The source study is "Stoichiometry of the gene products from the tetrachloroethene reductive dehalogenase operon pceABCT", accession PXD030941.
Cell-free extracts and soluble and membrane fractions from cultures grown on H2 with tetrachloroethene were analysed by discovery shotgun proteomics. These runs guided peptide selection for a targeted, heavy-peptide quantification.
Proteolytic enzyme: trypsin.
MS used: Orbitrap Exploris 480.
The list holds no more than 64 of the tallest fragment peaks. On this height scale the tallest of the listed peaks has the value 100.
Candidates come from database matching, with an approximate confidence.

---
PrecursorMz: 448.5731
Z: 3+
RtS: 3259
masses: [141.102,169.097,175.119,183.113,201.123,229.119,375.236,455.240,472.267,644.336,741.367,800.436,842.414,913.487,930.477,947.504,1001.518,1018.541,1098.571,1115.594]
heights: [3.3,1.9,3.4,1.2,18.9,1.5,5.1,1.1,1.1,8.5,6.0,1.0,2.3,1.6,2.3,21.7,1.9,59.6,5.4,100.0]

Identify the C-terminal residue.
Arginine, symbol R.

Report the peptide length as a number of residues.
Number of residues: 12.

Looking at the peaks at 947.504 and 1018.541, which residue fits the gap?
The interval measures 71.037 and matches alanine (A), residue mass 71.037.

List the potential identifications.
{"DLPAFRPGDTVR": "confident, 99%"}

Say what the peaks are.
141.102	PA-CO internal
169.097	PA internal
175.119	y1+
201.123	a2+
229.119	b2+
375.236	y3+
472.267	PAFR internal
644.336	y6+
800.436	y7+
930.477	y8-NH3+
947.504	y8+
1001.518	y9-NH3+
1018.541	y9+
1098.571	y10-NH3+
1115.594	y10+

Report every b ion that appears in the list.
b2.